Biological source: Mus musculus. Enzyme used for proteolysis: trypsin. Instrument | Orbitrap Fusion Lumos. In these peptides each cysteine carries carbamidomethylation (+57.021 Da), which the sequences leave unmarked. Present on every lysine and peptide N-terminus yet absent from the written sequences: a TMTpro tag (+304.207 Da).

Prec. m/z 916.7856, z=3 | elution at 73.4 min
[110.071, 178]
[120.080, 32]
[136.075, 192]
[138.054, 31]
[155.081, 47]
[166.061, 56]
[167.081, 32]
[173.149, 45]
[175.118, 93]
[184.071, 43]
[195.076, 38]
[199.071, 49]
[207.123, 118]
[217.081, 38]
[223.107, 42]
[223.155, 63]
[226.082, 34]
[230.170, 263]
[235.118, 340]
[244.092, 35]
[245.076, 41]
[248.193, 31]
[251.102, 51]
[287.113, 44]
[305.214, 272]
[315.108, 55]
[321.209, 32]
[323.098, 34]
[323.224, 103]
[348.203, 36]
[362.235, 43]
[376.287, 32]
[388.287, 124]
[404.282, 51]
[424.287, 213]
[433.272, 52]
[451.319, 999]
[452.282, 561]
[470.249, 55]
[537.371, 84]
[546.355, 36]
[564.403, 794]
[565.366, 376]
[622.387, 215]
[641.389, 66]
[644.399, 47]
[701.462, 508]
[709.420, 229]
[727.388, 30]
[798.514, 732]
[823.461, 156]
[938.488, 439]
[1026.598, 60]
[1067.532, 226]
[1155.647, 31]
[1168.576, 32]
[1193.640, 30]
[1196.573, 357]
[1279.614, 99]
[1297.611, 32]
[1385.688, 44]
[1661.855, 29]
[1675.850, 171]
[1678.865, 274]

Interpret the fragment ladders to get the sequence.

Taking the precursor at m/z 916.7856 with its charge of 3+, we get a neutral mass of 2747.335 Da.

The y-ion series, read from the C-terminus, with a start of 19.018 (water plus a proton):
y1 451.319: +432.301 = K(+304.21)
y2 564.403: +113.084 = L/I
y3 701.462: +137.059 = H
y4 798.514: +97.052 = P
y6 1026.598: +228.084 = possibly M + P, or N + N
y7 1155.647: +129.049 = E
Step from the final y ion to the whole peptide (MH+): 1592.70 = a stretch that the mass alone does not identify

Take a proton (1.007) as the start and read the b series from the N-terminus:
b1 452.282: +451.275 = F with the terminal +304.21
b2 565.366: +113.084 = L/I
b3 622.387: +57.021 = G
b4 709.420: +87.033 = S
b5 823.461: +114.041 = N
b6 938.488: +115.027 = D
b7 1067.532: +129.044 = E
b8 1196.573: +129.041 = E

Across the two ladders, b 1196.573 to the complement of y 1155.647: 397.13 = a stretch that the mass alone does not identify

These steps get as far as FLGSNDEE(397.13 Da)E(228.084 Da)PHLK, leaving the gaps open. Read L as L or I.

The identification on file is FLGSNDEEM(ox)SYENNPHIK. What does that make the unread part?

Gap 397.13 -> M(ox)SY (397.131)
Gap 228.084 -> NN (228.086)
The whole peptide comes to 2747.336 Da, against 2747.335 measured.

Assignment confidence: 99%
Peak labels: 451.319 = y1, 564.403 = y2, 701.462 = y3, 798.514 = y4, 1026.598 = y6, 1155.647 = y7, 452.282 = b1, 565.366 = b2, 622.387 = b3, 709.420 = b4, 823.461 = b5, 938.488 = b6, 1067.532 = b7, 1196.573 = b8, 1279.614 = b9-CH4SO, 424.287 = a1, 537.371 = a2, 1168.576 = a8, 207.123 = int(PH-CO), 217.081 = int(DE-CO), 223.107 = int(SY-CO), 226.082 = int(EN-H2O), 235.118 = int(PH), 244.092 = int(EN), 245.076 = int(DE), 251.102 = int(SY), 348.203 = int(PHI), 110.071 = imm. H, 120.080 = imm. F, 136.075 = imm. Y, 305.214 = whole tag